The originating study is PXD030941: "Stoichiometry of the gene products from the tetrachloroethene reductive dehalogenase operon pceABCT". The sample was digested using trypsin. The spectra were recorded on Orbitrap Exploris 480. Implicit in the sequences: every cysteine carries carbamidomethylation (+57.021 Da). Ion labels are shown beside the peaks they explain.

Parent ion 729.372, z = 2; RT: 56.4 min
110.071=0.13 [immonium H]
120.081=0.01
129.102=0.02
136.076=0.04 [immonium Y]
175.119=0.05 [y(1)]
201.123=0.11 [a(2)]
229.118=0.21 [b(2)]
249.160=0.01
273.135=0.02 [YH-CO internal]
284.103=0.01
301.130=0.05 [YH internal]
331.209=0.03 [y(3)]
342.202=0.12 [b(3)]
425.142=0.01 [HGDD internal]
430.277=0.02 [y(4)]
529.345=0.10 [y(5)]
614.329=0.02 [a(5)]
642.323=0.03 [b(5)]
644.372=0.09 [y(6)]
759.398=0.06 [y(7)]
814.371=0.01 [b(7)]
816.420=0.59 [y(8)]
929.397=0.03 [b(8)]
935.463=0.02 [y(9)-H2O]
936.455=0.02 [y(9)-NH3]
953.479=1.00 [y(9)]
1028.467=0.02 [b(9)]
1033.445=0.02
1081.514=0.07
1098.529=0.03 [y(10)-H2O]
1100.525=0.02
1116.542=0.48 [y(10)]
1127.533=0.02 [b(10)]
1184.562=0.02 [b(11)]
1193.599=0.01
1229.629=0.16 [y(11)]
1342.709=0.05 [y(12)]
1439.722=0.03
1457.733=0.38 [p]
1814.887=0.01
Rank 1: DLLYHGDDVVGVR (secure)
Modifications: none
Chemical formula: C64H100N18O21
Cleavages seen: 12 of 12
Residues whose order the peaks leave open: none